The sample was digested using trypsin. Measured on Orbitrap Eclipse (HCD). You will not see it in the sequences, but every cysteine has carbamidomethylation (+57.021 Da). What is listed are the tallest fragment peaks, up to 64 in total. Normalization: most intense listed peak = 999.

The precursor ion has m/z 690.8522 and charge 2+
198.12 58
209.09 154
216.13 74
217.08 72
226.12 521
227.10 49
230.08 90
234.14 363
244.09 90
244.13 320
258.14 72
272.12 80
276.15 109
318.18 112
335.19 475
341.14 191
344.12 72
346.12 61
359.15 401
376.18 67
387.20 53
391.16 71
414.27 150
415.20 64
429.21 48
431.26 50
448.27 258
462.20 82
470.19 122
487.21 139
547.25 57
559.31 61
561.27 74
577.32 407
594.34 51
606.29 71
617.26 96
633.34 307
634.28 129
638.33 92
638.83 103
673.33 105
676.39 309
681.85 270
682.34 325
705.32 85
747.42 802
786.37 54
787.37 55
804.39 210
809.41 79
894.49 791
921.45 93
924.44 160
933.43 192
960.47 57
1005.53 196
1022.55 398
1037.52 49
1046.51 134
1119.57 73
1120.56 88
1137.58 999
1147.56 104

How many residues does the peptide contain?
It contains 12 residues.

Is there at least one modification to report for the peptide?
No, nothing to report.

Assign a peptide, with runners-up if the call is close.
#1 DKDQFAVEITSK | 99%

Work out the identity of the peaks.
234.14 = y2 | 335.19 = y3 | 448.27 = y4 | 577.32 = y5 | 676.39 = y6 | 747.42 = y7 | 894.49 = y8 | 1022.55 = y9 | 1137.58 = y10 | 633.34 = y11 2+ | 244.13 = b2 | 359.15 = b3 | 487.21 = b4 | 634.28 = b5 | 705.32 = b6 | 804.39 = b7 | 933.43 = b8 | 1046.51 = b9 | 1147.56 = b10 | 559.31 = y5-H2O | 1005.53 = y9-NH3 | 1119.57 = y10-H2O | 226.12 = b2-H2O | 227.10 = b2-NH3 | 341.14 = b3-H2O | 470.19 = b4-NH3 | 787.37 = b7-NH3 | 216.13 = a2 | 606.29 = a5 | 681.85 = p-H2O 2+ | 682.34 = p-NH3 2+ | 244.09 = int(DQ) | 391.16 = int(DQF) | 462.20 = int(DQFA)

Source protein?
NADPH--cytochrome P450 reductase (NCP1, P16603), residues 393 to 404.